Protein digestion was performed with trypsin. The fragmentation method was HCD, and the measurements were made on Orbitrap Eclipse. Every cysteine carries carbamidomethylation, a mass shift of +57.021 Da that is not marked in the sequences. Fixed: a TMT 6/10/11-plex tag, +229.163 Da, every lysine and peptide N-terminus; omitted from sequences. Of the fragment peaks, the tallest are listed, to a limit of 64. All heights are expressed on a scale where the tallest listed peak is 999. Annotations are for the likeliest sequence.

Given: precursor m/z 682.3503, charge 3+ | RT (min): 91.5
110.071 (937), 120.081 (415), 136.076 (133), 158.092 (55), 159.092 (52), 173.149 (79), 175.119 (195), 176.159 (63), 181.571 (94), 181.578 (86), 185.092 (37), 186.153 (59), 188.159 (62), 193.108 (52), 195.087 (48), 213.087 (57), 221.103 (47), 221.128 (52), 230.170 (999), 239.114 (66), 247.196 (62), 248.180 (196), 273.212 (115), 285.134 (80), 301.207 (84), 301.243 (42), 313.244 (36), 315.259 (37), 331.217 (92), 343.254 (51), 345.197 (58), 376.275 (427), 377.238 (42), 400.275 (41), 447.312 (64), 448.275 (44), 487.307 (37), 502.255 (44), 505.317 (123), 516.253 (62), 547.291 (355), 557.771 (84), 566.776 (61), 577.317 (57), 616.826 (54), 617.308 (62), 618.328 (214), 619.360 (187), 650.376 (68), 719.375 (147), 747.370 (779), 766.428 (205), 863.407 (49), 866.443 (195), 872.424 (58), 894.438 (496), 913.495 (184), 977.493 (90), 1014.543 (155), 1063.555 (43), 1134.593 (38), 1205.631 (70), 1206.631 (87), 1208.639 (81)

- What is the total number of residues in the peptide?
  13 residues.

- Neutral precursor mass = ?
  In daltons, 2044.029, from (m/z − 1.00728) × 3.

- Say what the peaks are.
  * 376.275 = y1
* 505.317 = y2
* 619.360 = y3
* 766.428 = y4
* 913.495 = y5
* 1014.543 = y6
* 331.217 = b1
* 547.291 = b3
* 618.328 = b4
* 747.370 = b5
* 894.438 = b6
* 516.253 = b7++
* 566.776 = b8++
* 487.307 = y2-H2O
* 557.771 = b8-H2O++
* 719.375 = a5
* 866.443 = a6
* 221.103 = internal HT-H2O
* 239.114 = internal HT
* 285.134 = internal FH
* 110.071 = immonium H
* 120.081 = immonium F
* 230.170 = tag ion

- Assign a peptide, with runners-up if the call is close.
  1) TTDAEFHTFFNEK | 0.99

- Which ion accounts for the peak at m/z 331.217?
  The peak at m/z 331.217 is b1: the first residue (T), charge 1+.

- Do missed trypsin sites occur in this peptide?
  None.

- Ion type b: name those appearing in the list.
  b1, b3, b4, b5, b6, b7 and b8.